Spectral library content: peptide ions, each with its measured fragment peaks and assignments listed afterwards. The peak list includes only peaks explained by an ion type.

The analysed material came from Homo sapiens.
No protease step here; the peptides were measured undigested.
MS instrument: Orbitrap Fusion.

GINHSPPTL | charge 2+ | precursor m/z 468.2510
(86.096,28) (L/I immonium);
(110.071,7) (H immonium);
(132.101,14) (y1);
(143.118,12) (a2);
(171.112,4) (b2);
(199.108,1) (int. PT);
(207.088,1) (int. HS-H2O);
(215.139,2) (y2-H2O);
(225.098,2) (int. HS);
(233.150,2) (y2);
(252.109,7) (int. NH);
(278.150,1) (int. PPT-H2O);
(296.160,1) (int. PPT);
(312.192,2) (y3-H2O);
(321.130,1) (int. NHS-H2O);
(322.151,1) (int. HSP);
(330.203,5) (y3);
(339.141,4) (int. NHS);
(374.193,2) (y7-H2O(2+));
(394.221,2) (a4);
(409.245,5) (y4-H2O);
(422.215,2) (b4);
(427.255,4) (y4);
(481.252,2) (a5);
(491.237,2) (b5-H2O);
(492.221,1) (b5-NH3);
(509.247,15) (b5);
(578.305,2) (a6);
(588.290,4) (b6-H2O);
(606.301,15) (b6);
(675.357,2) (a7);
(703.354,10) (b7);
(747.377,1) (y7-H2O);
(765.389,5) (y7);
(786.389,15) (b8-H2O);
(804.401,37) (b8);
(935.495,100) (p)
P(correct): 0.99

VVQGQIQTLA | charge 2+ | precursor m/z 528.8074
(84.044,13) (Q-NH3 immonium);
(86.096,86) (L/I immonium);
(101.071,19) (Q immonium);
(171.149,27) (a2);
(187.144,15) (int. TL-CO);
(197.128,5) (int. TL-H2O);
(199.144,18) (b2);
(203.139,16) (y2);
(212.103,6) (int. QT-H2O);
(215.139,10) (int. TL);
(228.134,6) (int. VQ);
(230.114,4) (int. QT);
(242.150,7) (int. QI);
(304.187,9) (y3);
(314.146,16) (int. QGQ);
(325.187,6) (int. IQT-H2O);
(327.203,12) (b3);
(343.197,4) (int. IQT);
(384.224,4) (b4);
(413.215,5) (int. VQGQ);
(414.235,4) (y4-H2O);
(427.230,6) (int. QGQI);
(432.245,12) (y4);
(512.283,28) (b5);
(545.330,10) (y5);
(597.368,4) (a6);
(608.341,5) (b6-NH3);
(625.367,30) (b6);
(736.401,4) (b7-NH3);
(753.424,28) (b7);
(836.460,71) (b8-H2O);
(840.456,6) (y8-H2O);
(854.472,100) (b8);
(939.561,10) (a9);
(949.546,87) (b9-H2O);
(967.552,35) (b9)
P(correct): 0.99